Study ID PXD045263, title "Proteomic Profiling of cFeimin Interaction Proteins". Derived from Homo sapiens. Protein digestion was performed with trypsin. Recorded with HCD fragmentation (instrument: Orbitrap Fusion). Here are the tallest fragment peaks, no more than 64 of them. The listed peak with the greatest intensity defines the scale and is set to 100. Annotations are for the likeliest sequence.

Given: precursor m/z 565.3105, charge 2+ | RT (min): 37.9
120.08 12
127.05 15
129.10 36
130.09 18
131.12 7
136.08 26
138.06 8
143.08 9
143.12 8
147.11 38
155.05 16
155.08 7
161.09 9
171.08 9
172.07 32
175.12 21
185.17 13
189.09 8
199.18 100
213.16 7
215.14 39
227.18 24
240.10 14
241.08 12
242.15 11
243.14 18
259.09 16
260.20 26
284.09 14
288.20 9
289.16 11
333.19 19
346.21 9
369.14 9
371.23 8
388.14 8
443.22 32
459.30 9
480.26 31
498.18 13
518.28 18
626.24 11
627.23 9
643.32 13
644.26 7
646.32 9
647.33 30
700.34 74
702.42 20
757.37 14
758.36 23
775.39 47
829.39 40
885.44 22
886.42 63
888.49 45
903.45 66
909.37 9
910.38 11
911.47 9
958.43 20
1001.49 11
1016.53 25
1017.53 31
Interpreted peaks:
147.11	y1 +K
260.20	y2 +I
518.28	y4 +EE
647.33	y5 +E
775.39	y6 +Q
903.45	y7 +Q
1016.53	y8 +L
227.18	b2 +LL
129.10	y1-H2O
130.09	y1-NH3
371.23	y3-H2O
757.37	y6-H2O
758.36	y6-NH3
885.44	y7-H2O
886.42	y7-NH3
443.22	y7-H2O(2+)
199.18	a2
215.14	int EI-CO
241.08	int EE-H2O
242.15	int LQ
243.14	int EI
259.09	int EE
388.14	int EEE
1017.53	y8 iso1
Peptide: LLQQEEEIK, probability 99%
Elemental formula: C49H84N12O18; Calculated monoisotopic mass: 1128.6027 Da; Precursor mass error: +3.4 ppm; Share of listed intensity explained: 53%; Backbone bonds with an ion: 7 of 8; Taxon: Homo sapiens